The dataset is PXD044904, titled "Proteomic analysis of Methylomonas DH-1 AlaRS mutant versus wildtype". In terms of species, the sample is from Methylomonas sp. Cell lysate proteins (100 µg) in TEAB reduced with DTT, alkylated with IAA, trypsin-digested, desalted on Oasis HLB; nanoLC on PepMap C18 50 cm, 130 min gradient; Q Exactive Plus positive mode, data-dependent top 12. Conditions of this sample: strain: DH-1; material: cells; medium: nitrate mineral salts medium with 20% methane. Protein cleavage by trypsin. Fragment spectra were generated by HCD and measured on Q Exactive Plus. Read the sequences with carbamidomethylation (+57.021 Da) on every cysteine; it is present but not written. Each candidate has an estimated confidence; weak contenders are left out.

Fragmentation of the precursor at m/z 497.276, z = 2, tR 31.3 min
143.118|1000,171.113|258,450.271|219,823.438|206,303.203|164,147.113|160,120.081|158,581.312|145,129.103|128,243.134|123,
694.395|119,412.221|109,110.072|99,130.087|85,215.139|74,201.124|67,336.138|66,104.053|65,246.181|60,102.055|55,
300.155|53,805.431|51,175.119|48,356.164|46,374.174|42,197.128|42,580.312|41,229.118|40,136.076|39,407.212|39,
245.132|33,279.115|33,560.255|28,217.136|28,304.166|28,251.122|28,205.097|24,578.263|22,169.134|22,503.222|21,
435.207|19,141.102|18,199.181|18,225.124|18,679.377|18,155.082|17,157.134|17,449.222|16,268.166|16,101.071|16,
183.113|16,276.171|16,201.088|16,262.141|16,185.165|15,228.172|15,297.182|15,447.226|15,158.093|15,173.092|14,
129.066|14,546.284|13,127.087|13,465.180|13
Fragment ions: 147.113 y1, 246.181 y2, 303.203 y3, 450.271 y4, 581.312 y5, 694.395 y6, 823.438 y7, 412.221 y7^2, 171.113 b2, 300.155 b3, 129.103 y1-H2O, 130.087 y1-NH3, 228.172 y2-H2O, 805.431 y7-H2O, 143.118 a2, 201.124 VE-CO internal, 205.097 FG internal, 215.139 EL-CO internal, 217.136 LM-CO internal, 225.124 EL-H2O internal, 229.118 VE internal, 243.134 EL internal, 245.132 LM internal, 251.122 MF-CO internal, 279.115 MF internal, 304.166 FGV internal, 336.138 MFG internal, 356.164 ELM-H2O internal, 374.174 ELM internal, 435.207 MFGV internal, 449.222 LMFG internal, 102.055 imm(E), 104.053 imm(M), 120.081 imm(F)
Ranked matches:
#1 AVELMFGVK: high, 99%
Mods: none; Formula: C46H76N10O12S; Calculated mass: 992.5365 Da; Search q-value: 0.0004; Source protein: Large ribosomal subunit protein uL23 (rplW, A0A177NZX5); Location: 47-55; Observed mass: 992.537 Da; Residues whose order the peaks leave open: A1-V2